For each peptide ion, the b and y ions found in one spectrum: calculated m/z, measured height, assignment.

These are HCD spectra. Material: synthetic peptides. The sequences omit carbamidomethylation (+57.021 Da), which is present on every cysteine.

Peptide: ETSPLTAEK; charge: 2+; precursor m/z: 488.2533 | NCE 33
m/z=147.113, y=2099, ion=y1; m/z=231.098, y=800, ion=b2; m/z=276.155, y=1700, ion=y2; m/z=329.692, y=9599, ion=y6 2+; m/z=347.193, y=3601, ion=y3; m/z=373.208, y=1200, ion=y7 2+; m/z=448.240, y=8900, ion=y4; m/z=561.324, y=4699, ion=y5; m/z=658.377, y=9999, ion=y6; m/z=745.409, y=5097, ion=y7
m/z=846.457, y=500, ion=y8

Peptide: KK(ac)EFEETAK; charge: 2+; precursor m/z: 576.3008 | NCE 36
m/z=147.113, y=9999, ion=y1; m/z=218.150, y=4782, ion=y2; m/z=299.208, y=3044, ion=b2; m/z=319.198, y=4564, ion=y3; m/z=448.240, y=1087, ion=y4; m/z=724.351, y=1522, ion=y6; m/z=833.404, y=1087, ion=b6; m/z=853.394, y=6523, ion=y7; m/z=1023.499, y=5652, ion=y8

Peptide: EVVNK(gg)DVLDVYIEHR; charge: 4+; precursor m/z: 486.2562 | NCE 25
m/z=175.119, y=800, ion=y1; m/z=229.118, y=2400, ion=b2; m/z=277.656, y=400, ion=y4 2+; m/z=312.178, y=1200, ion=y2; m/z=328.187, y=1300, ion=b3; m/z=348.854, y=1200, ion=y8 3+; m/z=359.188, y=2099, ion=y5 2+; m/z=408.722, y=2900, ion=y6 2+; m/z=441.220, y=2500, ion=y3; m/z=442.230, y=1000, ion=b4
m/z=466.235, y=6201, ion=y7 2+; m/z=500.932, y=800, ion=y11 3+; m/z=522.777, y=9999, ion=y8 2+; m/z=538.946, y=1400, ion=y12 3+; m/z=554.305, y=4099, ion=y4; m/z=571.969, y=2400, ion=y13 3+; m/z=572.311, y=4299, ion=y9 2+; m/z=629.825, y=3100, ion=y10 2+; m/z=717.368, y=5600, ion=y5; m/z=751.398, y=500, ion=b12 2+
m/z=799.394, y=800, ion=b6; m/z=816.436, y=1200, ion=y6; m/z=857.450, y=500, ion=y13 2+; m/z=898.463, y=800, ion=b7; m/z=931.463, y=1700, ion=y7

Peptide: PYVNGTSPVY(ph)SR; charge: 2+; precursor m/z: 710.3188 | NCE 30
m/z=175.119, y=900, ion=y1; m/z=261.123, y=9999, ion=b2; m/z=262.151, y=400, ion=y2; m/z=360.192, y=3000, ion=b3; m/z=474.235, y=1200, ion=b4; m/z=505.181, y=1200, ion=y3; m/z=531.256, y=200, ion=b5; m/z=580.261, y=200, ion=y10 2+; m/z=701.302, y=8100, ion=y5; m/z=788.334, y=4399, ion=y6
m/z=889.382, y=2199, ion=y7; m/z=946.403, y=4699, ion=y8; m/z=1060.446, y=7597, ion=y9; m/z=1159.514, y=5800, ion=y10; m/z=1322.578, y=1100, ion=y11

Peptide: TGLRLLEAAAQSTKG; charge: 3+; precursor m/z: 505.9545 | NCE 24
m/z=159.076, y=900, ion=b2; m/z=204.134, y=1200, ion=y2; m/z=260.640, y=1500, ion=y5 2+; m/z=271.176, y=300, ion=b5 2+; m/z=296.158, y=2500, ion=y6 2+; m/z=305.182, y=1100, ion=y3; m/z=327.719, y=1800, ion=b6 2+; m/z=331.677, y=1999, ion=y7 2+; m/z=367.196, y=1700, ion=y8 2+; m/z=392.214, y=4599, ion=y4
m/z=427.758, y=9198, ion=b8 2+; m/z=428.262, y=3798, ion=b4; m/z=431.717, y=300, ion=y9 2+; m/z=463.277, y=6298, ion=b9 2+; m/z=488.259, y=100, ion=y10 2+; m/z=498.795, y=2199, ion=b10 2+; m/z=520.273, y=6601, ion=y5; m/z=541.346, y=1000, ion=b5; m/z=562.825, y=700, ion=b11 2+; m/z=591.310, y=9999, ion=y6
m/z=606.341, y=400, ion=b12 2+; m/z=622.852, y=700, ion=y12 2+; m/z=654.430, y=2800, ion=b6; m/z=662.347, y=5497, ion=y7; m/z=679.394, y=1899, ion=y13 2+; m/z=707.904, y=1899, ion=y14 2+; m/z=733.384, y=3899, ion=y8; m/z=783.472, y=4499, ion=b7; m/z=854.509, y=4699, ion=b8; m/z=862.427, y=1600, ion=y9
m/z=925.547, y=3000, ion=b9; m/z=996.584, y=1100, ion=b10

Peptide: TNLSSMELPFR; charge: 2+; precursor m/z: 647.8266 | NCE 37
m/z=175.119, y=4099, ion=y1; m/z=216.098, y=9999, ion=b2; m/z=322.187, y=400, ion=y2; m/z=329.182, y=800, ion=b3; m/z=419.240, y=2900, ion=y3; m/z=532.324, y=3401, ion=y4; m/z=661.367, y=1500, ion=y5; m/z=792.407, y=1700, ion=y6; m/z=879.439, y=4199, ion=y7; m/z=966.471, y=7001, ion=y8
m/z=1079.555, y=2400, ion=y9

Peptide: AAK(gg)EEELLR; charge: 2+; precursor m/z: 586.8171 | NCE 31
m/z=143.081, y=600, ion=b2; m/z=175.119, y=1999, ion=y1; m/z=288.203, y=800, ion=y2; m/z=385.219, y=3501, ion=b3; m/z=401.287, y=1200, ion=y3; m/z=514.262, y=400, ion=b4; m/z=515.780, y=5698, ion=y7 2+; m/z=530.330, y=1700, ion=y4; m/z=551.299, y=2300, ion=y8 2+; m/z=659.372, y=4499, ion=y5
m/z=788.415, y=9999, ion=y6; m/z=1030.553, y=1700, ion=y7

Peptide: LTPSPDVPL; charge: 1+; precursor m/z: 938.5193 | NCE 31
m/z=215.139, y=700, ion=b2; m/z=229.155, y=9999, ion=y2; m/z=312.192, y=1200, ion=b3; m/z=328.223, y=1100, ion=y3; m/z=540.303, y=5600, ion=y5; m/z=710.372, y=5600, ion=b7; m/z=724.388, y=3798, ion=y7; m/z=825.435, y=800, ion=y8

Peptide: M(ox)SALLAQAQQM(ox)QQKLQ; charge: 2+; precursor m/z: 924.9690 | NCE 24
m/z=235.075, y=4314, ion=b2; m/z=260.160, y=392, ion=y2; m/z=306.112, y=6078, ion=b3; m/z=388.255, y=3921, ion=y3; m/z=419.196, y=7841, ion=b4; m/z=516.314, y=1568, ion=y4; m/z=532.280, y=6274, ion=b5; m/z=603.317, y=4509, ion=b6; m/z=644.373, y=1372, ion=y5; m/z=731.376, y=4118, ion=b7
m/z=791.408, y=1960, ion=y6; m/z=795.392, y=2549, ion=b14 2+; m/z=802.413, y=3332, ion=b8; m/z=851.934, y=9999, ion=b15 2+; m/z=919.467, y=2157, ion=y7; m/z=930.471, y=2157, ion=b9; m/z=1047.525, y=2549, ion=y8; m/z=1058.530, y=2157, ion=b10; m/z=1118.562, y=4509, ion=y9; m/z=1205.565, y=1177, ion=b11
m/z=1246.621, y=4314, ion=y10; m/z=1317.658, y=7255, ion=y11; m/z=1333.624, y=1177, ion=b12; m/z=1430.742, y=3725, ion=y12; m/z=1461.682, y=2353, ion=b13; m/z=1543.826, y=1372, ion=y13; m/z=1614.863, y=392, ion=y14

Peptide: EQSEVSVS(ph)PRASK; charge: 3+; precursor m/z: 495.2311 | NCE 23
m/z=147.113, y=400, ion=y1; m/z=258.108, y=1300, ion=b2; m/z=279.672, y=1300, ion=y5 2+; m/z=363.171, y=900, ion=y6 2+; m/z=412.705, y=600, ion=y7 2+; m/z=456.221, y=9101, ion=y8 2+; m/z=505.755, y=7797, ion=y9 2+; m/z=558.336, y=700, ion=y5; m/z=570.276, y=1300, ion=y10 2+; m/z=613.792, y=9999, ion=y11 2+
m/z=725.334, y=600, ion=y6; m/z=911.435, y=600, ion=y8

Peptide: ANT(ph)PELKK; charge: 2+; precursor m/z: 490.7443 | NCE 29
m/z=147.113, y=3899, ion=y1; m/z=186.087, y=4199, ion=b2; m/z=275.208, y=1600, ion=y2; m/z=307.697, y=600, ion=y5 2+; m/z=367.101, y=2700, ion=b3; m/z=388.292, y=1400, ion=y3; m/z=455.226, y=1500, ion=y7 2+; m/z=517.334, y=300, ion=y4; m/z=593.197, y=700, ion=b5; m/z=614.387, y=9999, ion=y5
m/z=795.401, y=1200, ion=y6; m/z=909.444, y=300, ion=y7

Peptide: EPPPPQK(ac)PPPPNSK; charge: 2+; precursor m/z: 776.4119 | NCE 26
m/z=227.103, y=300, ion=b2; m/z=234.145, y=100, ion=y2; m/z=324.155, y=200, ion=b3; m/z=445.241, y=200, ion=y4; m/z=542.293, y=500, ion=y5; m/z=566.311, y=500, ion=y10 2+; m/z=614.838, y=1100, ion=y11 2+; m/z=639.346, y=500, ion=y6; m/z=663.364, y=9999, ion=y12 2+; m/z=711.891, y=700, ion=y13 2+
m/z=736.399, y=3300, ion=y7; m/z=816.425, y=200, ion=b7; m/z=906.504, y=300, ion=y8; m/z=1131.616, y=800, ion=y10; m/z=1228.668, y=1000, ion=y11; m/z=1325.721, y=800, ion=y12

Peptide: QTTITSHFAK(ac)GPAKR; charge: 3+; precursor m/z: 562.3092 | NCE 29
m/z=175.119, y=800, ion=y1; m/z=230.114, y=800, ion=b2; m/z=264.666, y=400, ion=y5 2+; m/z=349.719, y=400, ion=y6 2+; m/z=385.238, y=200, ion=y7 2+; m/z=458.772, y=1100, ion=y8 2+; m/z=471.304, y=1000, ion=y4; m/z=527.301, y=2300, ion=y9 2+; m/z=528.325, y=2400, ion=y5; m/z=570.817, y=2900, ion=y10 2+
m/z=621.341, y=9999, ion=y11 2+; m/z=677.883, y=2500, ion=y12 2+; m/z=698.431, y=1300, ion=y6; m/z=728.407, y=6000, ion=y13 2+; m/z=769.468, y=2199, ion=y7; m/z=778.931, y=1600, ion=y14 2+; m/z=916.536, y=1500, ion=y8; m/z=987.489, y=500, ion=b9; m/z=1053.595, y=200, ion=y9; m/z=1241.675, y=200, ion=y11